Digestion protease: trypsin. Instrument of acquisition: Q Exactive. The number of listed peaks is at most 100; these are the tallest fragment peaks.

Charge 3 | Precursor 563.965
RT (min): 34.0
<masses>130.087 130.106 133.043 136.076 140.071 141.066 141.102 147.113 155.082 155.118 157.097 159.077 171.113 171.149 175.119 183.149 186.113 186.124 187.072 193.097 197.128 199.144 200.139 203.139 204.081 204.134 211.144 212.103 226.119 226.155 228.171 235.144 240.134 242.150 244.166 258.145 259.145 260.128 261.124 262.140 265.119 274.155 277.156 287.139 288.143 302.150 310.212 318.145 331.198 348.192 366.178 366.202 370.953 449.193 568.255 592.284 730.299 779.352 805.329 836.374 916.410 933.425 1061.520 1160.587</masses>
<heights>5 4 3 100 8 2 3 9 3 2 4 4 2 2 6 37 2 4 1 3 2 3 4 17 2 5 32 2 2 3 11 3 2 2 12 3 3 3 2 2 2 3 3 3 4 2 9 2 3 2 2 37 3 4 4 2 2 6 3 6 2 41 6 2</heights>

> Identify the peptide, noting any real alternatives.
VGYPIVKPGPNC(+57.02)GFGK
Posterior probability: 0.99

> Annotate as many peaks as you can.
* 147.11 = y1
* 204.13 = y2
* 568.26 = y5
* 779.35 = y7
* 836.37 = y8
* 933.43 = y9
* 1061.52 = y10
* 1160.59 = y11
* 157.10 = b2
* 130.09 = y1-17
* 186.12 = y2-18
* 302.15 = b3-18
* 155.08 = int(PG)
* 183.15 = int(PI-28)
* 211.14 = int(PI)
* 212.10 = int(PN)
* 226.16 = int(KP)
* 228.17 = int(VK)
* 261.12 = int(YP)
* 310.21 = int(PIV)
* 318.15 = int(GYP)
* 366.18 = int(PGPN)
* 133.04 = immonium C(cam)
* 136.08 = immonium Y